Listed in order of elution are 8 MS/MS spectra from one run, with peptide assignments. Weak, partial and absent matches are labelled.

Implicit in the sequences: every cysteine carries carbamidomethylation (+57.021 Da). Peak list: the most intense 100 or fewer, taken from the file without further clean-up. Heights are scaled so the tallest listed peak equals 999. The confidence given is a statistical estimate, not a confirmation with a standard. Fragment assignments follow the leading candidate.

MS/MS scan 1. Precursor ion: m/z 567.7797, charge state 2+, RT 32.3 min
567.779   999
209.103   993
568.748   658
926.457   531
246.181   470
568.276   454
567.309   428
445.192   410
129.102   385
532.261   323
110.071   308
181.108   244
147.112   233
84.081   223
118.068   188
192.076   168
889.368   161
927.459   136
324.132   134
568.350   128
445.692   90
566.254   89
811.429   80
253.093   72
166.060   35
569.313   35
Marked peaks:
| m/z | ion |
|---|---|
| 147.112 | y1 |
| 246.181 | y2 |
| 811.429 | y7 |
| 926.457 | y8 |
| 532.261 | y9++ |
| 209.103 | b2 |
| 324.132 | b3 |
| 445.192 | b8++ |
| 129.102 | y1-H2O |
| 181.108 | a2 |
| 567.779 | p++ |
| 253.093 | int HD |
| 84.081 | imm. K-NH3 |
| 110.071 | imm. H |
| 445.692 | b8++ 13C |
| 568.276 | p++ 13C |
| 927.459 | y8 13C |
Proposed peptides:
#1 AHDEIAHDVK: 99%
Elemental formula: C48H75N15O17; Intensity explained: 76%; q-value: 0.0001; Source protein: Fatty acid oxidation complex subunit alpha (fadB, Q88L02)

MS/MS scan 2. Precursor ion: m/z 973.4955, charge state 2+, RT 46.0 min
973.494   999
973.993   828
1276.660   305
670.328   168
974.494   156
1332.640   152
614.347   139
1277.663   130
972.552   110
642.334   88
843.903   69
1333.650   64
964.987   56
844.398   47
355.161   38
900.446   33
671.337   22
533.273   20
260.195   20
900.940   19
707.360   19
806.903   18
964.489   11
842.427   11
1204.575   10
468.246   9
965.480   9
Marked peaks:
| m/z | ion |
|---|---|
| 260.195 | y2 |
| 614.347 | y5 |
| 1276.660 | y11 |
| 707.360 | y12++ |
| 806.903 | y15++ |
| 842.427 | y16++ |
| 533.273 | b6 |
| 670.328 | b7 |
| 1204.575 | b12 |
| 1332.640 | b13 |
| 843.903 | b16++ |
| 900.446 | b17++ |
| 642.334 | a7 |
| 964.489 | p-H2O++ |
| 964.987 | p-NH3++ |
| 973.494 | p++ |
| 355.161 | int PQE |
| 468.246 | int PQEL |
| 671.337 | b7 13C |
| 844.398 | b16++ 13C |
| 900.940 | b17++ 13C |
| 965.480 | p-NH3++ 13C |
| 973.993 | p++ 13C |
| 974.494 | p++ 13C2 |
| 1277.663 | y11 13C |
| 1333.650 | b13 13C |
Proposed peptides:
#1 VYAGAAHPHTAQQPQELK: 90%
Elemental formula: C86H132N26O26; Intensity explained: 97%; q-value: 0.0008; Source protein: Large ribosomal subunit protein uL13 (rplM, Q88N97)

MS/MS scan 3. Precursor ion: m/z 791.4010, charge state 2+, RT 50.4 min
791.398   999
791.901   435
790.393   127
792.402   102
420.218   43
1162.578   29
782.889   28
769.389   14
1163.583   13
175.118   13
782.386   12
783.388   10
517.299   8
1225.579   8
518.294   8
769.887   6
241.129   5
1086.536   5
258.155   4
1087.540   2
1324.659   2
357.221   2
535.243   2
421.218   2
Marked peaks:
| m/z | ion |
|---|---|
| 175.118 | y1 |
| 420.218 | y4 |
| 535.243 | y5 |
| 1225.579 | y11 |
| 258.155 | b2 |
| 357.221 | b3 |
| 1162.578 | b10 |
| 241.129 | b2-NH3 |
| 782.386 | p-H2O++ |
| 782.889 | p-NH3++ |
| 791.398 | p++ |
| 421.218 | y4 13C |
| 783.388 | p-NH3++ 13C |
| 791.901 | p++ 13C |
| 792.402 | p++ 13C2 |
| 1163.583 | b10 13C |
Proposed peptides:
#1 TRVPEVVHEDGTSR: 90%
Elemental formula: C65H108N22O24; Intensity explained: 91%; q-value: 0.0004; Source protein: Carbamoyltransferase (PP_4944, Q88D83)

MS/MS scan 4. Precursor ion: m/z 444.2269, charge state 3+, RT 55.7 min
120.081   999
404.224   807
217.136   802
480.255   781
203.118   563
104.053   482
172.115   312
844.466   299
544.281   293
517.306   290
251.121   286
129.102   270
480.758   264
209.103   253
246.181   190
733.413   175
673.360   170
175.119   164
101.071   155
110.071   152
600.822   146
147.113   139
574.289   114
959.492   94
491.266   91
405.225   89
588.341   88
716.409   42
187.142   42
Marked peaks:
| m/z | ion |
|---|---|
| 175.119 | y1 |
| 404.224 | y4 |
| 517.306 | y5 |
| 588.341 | y6 |
| 716.409 | y7 |
| 844.466 | y8 |
| 491.266 | y9++ |
| 251.121 | a2 |
| 209.103 | int AH |
| 101.071 | imm. Q |
| 104.053 | imm. M |
| 110.071 | imm. H |
| 120.081 | imm. F |
| 405.225 | y4 13C |
Proposed peptides:
#1 FMAHQQAISAAR: 99%
Elemental formula: C57H91N19O16S; Intensity explained: 49%; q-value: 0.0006; Source protein: Ribosomal protein uS12 methylthiotransferase RimO (rimO, Q88NL0)

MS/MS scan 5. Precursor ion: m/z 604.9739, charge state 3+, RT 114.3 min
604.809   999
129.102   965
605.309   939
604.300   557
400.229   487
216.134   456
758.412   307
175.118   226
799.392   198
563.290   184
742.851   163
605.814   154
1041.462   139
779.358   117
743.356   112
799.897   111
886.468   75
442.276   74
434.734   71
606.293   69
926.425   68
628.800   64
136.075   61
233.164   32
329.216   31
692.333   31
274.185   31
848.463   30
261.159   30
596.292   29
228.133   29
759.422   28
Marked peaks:
| m/z | ion |
|---|---|
| 175.118 | y1 |
| 400.229 | y4 |
| 563.290 | y5 |
| 692.333 | y6 |
| 779.358 | y7 |
| 926.425 | y8 |
| 1041.462 | y9 |
| 628.800 | y11++ |
| 742.851 | y13++ |
| 799.392 | y14++ |
| 216.134 | b2 |
| 329.216 | b3 |
| 136.075 | imm. Y |
| 743.356 | y13++ 13C |
| 799.897 | y14++ 13C |
Proposed peptides:
#1 SKIDISKDFSEYPAGR: 99%
Elemental formula: C80H125N21O27; Intensity explained: 36%; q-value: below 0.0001; Source protein: DUF4325 domain-containing protein (PP_5550, A0A140FWA3)

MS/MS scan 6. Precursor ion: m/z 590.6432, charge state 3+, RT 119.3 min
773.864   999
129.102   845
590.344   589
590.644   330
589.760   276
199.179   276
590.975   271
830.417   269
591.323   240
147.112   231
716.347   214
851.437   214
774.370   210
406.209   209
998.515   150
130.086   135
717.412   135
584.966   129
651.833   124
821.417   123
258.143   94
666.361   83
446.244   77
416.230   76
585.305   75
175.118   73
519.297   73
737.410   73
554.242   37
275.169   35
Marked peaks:
| m/z | ion |
|---|---|
| 147.112 | y1 |
| 275.169 | y2 |
| 406.209 | y3 |
| 519.297 | y4 |
| 666.361 | y5 |
| 737.410 | y6 |
| 851.437 | y7 |
| 998.515 | y8 |
| 821.417 | y14++ |
| 416.230 | b4 |
| 129.102 | y1-H2O |
| 130.086 | y1-NH3 |
| 258.143 | y2-NH3 |
| 584.966 | p-NH3+++ |
| 590.644 | p+++ |
| 585.305 | p-NH3+++ 13C |
| 590.975 | p+++ 13C |
Proposed peptides:
#1 KGMVNNKFNAFIMQK: 99%
Elemental formula: C79H128N22O20S2; Intensity explained: 47%; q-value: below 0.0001; Source protein: Phosphoribosylaminoimidazole-succinocarboxamide synthase (purC, Q88NG9)

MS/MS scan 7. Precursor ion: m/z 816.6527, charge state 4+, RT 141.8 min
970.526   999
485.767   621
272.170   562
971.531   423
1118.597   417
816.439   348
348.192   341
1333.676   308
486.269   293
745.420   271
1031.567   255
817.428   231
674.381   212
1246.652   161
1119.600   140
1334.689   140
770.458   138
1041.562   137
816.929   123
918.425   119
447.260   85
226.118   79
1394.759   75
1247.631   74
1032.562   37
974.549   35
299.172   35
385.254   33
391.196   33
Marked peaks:
| m/z | ion |
|---|---|
| 674.381 | y6 |
| 745.420 | y7 |
| 970.526 | y9 |
| 485.767 | y9++ |
| 1041.562 | y10 |
| 348.192 | b3 |
| 447.260 | b4 |
| 226.118 | int QP |
| 391.196 | int YVQ |
| 486.269 | y9++ 13C |
| 971.531 | y9 13C |
Proposed peptides:
#1 AIYVQPGGGYDKVEVGTCEAQAPQAGEITVR: 60%

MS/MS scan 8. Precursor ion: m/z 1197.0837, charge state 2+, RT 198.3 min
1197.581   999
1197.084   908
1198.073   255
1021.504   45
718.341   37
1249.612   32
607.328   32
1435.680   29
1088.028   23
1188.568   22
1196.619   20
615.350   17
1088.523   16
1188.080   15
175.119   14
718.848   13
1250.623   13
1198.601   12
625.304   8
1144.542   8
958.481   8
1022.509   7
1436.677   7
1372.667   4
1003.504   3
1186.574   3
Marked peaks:
| m/z | ion |
|---|---|
| 175.119 | y1 |
| 607.328 | y4 |
| 1021.504 | y8 |
| 1249.612 | y10 |
| 625.304 | y10++ |
| 1435.680 | y12 |
| 718.341 | y12++ |
| 1088.028 | y19++ |
| 615.350 | b6 |
| 958.481 | b9 |
| 1144.542 | b11 |
| 1372.667 | b13 |
| 1003.504 | y8-H2O |
| 1188.080 | p-H2O++ |
| 1197.084 | p++ |
| 718.848 | y12++ 13C |
| 1022.509 | y8 13C |
| 1088.523 | y19++ 13C |
| 1197.581 | p++ 13C |
| 1198.073 | p++ 13C2 |
| 1250.623 | y10 13C |
| 1436.677 | y12 13C |
Proposed peptides:
#1 FAPSLVVEDADIDEGLDRFER: 90%
Elemental formula: C105H161N27O37; Intensity explained: 98%; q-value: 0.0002; Source protein: Acetylornithine aminotransferase (argD, P59319)

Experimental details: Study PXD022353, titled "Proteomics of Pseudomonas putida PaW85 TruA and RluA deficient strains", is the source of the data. The sample analysed here came from Pseudomonas putida KT2440. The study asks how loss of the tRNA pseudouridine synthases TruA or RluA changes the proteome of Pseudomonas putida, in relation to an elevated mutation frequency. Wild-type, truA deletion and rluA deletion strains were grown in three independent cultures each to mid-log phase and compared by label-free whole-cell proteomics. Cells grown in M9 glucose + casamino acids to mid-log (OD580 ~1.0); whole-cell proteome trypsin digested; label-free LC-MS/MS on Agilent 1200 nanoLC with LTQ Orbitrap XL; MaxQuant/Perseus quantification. Recorded for this sample: strain: PaW85 (KT2440 isogenic); material: whole cells; genotype: rluA deletion; medium: M9 glucose + casamino acids; time: mid-log phase. The digesting enzyme was trypsin. Data acquired on LTQ Orbitrap XL.